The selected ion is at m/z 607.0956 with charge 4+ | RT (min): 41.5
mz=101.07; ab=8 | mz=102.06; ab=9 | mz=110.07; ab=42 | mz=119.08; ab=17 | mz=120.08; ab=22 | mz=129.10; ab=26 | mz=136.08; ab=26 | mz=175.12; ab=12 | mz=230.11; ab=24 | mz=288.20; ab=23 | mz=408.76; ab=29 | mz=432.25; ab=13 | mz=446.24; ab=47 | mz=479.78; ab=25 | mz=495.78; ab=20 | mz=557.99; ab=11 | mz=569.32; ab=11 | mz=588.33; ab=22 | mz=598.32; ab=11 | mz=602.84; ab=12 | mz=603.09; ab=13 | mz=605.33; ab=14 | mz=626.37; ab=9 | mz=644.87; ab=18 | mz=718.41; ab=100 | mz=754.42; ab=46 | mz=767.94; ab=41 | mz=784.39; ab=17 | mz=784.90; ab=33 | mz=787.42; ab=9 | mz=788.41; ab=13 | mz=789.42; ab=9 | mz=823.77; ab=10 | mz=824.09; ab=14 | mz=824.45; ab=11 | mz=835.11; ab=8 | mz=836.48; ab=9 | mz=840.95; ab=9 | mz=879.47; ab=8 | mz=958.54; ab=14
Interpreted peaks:
- 175.12: y1
- 408.76: y7²⁺
- 588.33: y10²⁺
- 644.87: y11²⁺
- 718.41: y12²⁺
- 767.94: y13²⁺
- 836.48: y14²⁺
- 557.99: y14³⁺
- 626.37: b6
- 754.42: b7
- 446.24: b8²⁺
- 495.78: b9²⁺
- 569.32: b10²⁺
- 602.84: parent-NH3⁴⁺
- 101.07: immonium Q
- 102.06: immonium E
- 110.07: immonium H
- 120.08: immonium F
- 603.09: parent-NH3⁴⁺ M+1
Top hit: RLVEAGQHVFLLMDSITRLAR (90%)
Theoretical neutral mass: 2424.3424 Da
Intensity explained: 59%
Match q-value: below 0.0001
From protein: Transcription termination factor Rho (rho, B2UQ10)
Taxon: Akkermansia muciniphila

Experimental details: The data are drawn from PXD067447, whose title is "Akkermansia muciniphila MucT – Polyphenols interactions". Taxonomy: Akkermansia muciniphila ATCC BAA-835. Sample conditions: strain: MucT (ATCC BAA-835); material: cells; medium: basal medium; treatment: vehicle control; time: 12 h. Digestion was done with trypsin. Tandem mass spectra were obtained on Orbitrap Exploris 480 by means of HCD fragmentation.